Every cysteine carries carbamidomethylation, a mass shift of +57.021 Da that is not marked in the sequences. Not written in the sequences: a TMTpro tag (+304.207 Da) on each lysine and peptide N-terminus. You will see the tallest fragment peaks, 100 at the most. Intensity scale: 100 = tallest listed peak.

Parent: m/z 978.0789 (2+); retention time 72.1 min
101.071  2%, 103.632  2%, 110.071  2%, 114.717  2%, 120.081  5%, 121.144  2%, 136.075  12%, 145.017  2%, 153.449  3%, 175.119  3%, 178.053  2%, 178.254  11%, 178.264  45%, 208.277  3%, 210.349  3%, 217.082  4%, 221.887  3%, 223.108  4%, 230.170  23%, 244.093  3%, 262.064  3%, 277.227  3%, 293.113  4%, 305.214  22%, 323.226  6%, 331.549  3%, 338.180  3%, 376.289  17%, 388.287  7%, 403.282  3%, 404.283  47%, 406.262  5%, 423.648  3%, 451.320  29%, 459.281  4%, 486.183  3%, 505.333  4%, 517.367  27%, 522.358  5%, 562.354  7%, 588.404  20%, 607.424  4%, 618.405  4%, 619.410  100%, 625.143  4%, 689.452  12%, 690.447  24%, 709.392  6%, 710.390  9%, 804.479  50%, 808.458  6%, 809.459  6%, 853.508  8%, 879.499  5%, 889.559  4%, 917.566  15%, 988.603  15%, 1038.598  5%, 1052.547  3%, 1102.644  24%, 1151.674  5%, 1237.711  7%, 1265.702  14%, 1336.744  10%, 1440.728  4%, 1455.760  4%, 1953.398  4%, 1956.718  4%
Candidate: VIATDLANYAPAK
Assignment confidence: confident
Molecular formula: C77[13C]14H149N17[15N]4O25
Error: +2.4 ppm
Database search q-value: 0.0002
Taxon: Mus musculus
Residues the ladder does not order: none
Peak assignments:
imm. Y: 136.075
TD internal: 217.082
whole tag: 305.214
a1: 376.289
b1: 404.283
y1: 451.320
y2-NH3: 505.333
b2: 517.367
y2: 522.358
b3: 588.404
y3: 619.410
b4: 689.452
y4: 690.447
b5: 804.479
y5: 853.508
b6: 917.566
b7: 988.603
y7: 1038.598
b8: 1102.644
y8: 1151.674
a9: 1237.711
b9: 1265.702
b10: 1336.744

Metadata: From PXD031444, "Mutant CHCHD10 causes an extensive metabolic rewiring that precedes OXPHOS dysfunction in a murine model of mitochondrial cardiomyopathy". The material is from Mus musculus. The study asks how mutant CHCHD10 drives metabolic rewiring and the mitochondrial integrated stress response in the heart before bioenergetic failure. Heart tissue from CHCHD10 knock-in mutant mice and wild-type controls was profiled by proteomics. The digestion used trypsin. The instrument was Orbitrap Fusion Lumos, and the fragmentation method was HCD.